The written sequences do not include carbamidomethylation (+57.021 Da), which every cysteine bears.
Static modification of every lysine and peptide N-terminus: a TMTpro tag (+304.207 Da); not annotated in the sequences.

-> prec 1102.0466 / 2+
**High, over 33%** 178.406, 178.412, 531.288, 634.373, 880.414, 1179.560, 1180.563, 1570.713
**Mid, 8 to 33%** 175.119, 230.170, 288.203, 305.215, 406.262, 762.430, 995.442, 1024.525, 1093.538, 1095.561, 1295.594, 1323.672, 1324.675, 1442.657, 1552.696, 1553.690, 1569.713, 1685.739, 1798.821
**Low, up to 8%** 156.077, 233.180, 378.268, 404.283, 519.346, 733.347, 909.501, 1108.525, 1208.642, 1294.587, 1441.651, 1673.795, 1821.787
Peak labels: y_1 175.119; y_2 288.203; y_4 531.288; y_6 733.347; y_7 880.414; y_8 995.442; y_9 1108.525; y_10 1179.560; y_11 1294.587; y_12 1441.651; y_13 1569.713; b_1 406.262; b_2 519.346; b_3 634.373; b_4 762.430; b_5 909.501; b_6 1024.525; b_7 1095.561; b_8 1208.642; b_9 1323.672; y_13-17 1552.696; a_1 378.268; p-17(2+) 1093.538; cleaved tag 305.215; y_10 13C 1180.563; y_11 13C 1295.594; b_9 13C 1324.675; y_13-17 13C 1553.690
Top hit: TLDQFDAIDFSDNEIR (prob. 99%)
Modifications: only the fixed ones
Molecular formula: C90[13C]7H148N22[15N]2O34
Calculated monoisotopic mass: 2202.0765 Da
Explained intensity: 66%
Cleavages seen: 13 of 15
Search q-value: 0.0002
Source protein: U2 small nuclear ribonucleoprotein A' (SNRPA1, P09661)
Peptide ends: one end was not made by the enzyme
Residues whose order the peaks leave open: S11-D12, N13-E14

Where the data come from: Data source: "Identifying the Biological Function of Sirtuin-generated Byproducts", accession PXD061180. The biological material was derived from Homo sapiens. Experimental condition: strain: HCT116; material: cell lysate; extract: soluble fraction after 48-58 °C heat gradient; multiplexed treatments: water control, O-acetyl-ADP-ribose, ADP-ribose, nicotinamide, NAD, AMP (1 mM each). Digested with trypsin. Spectra from Orbitrap Fusion Lumos, fragmentation method HCD.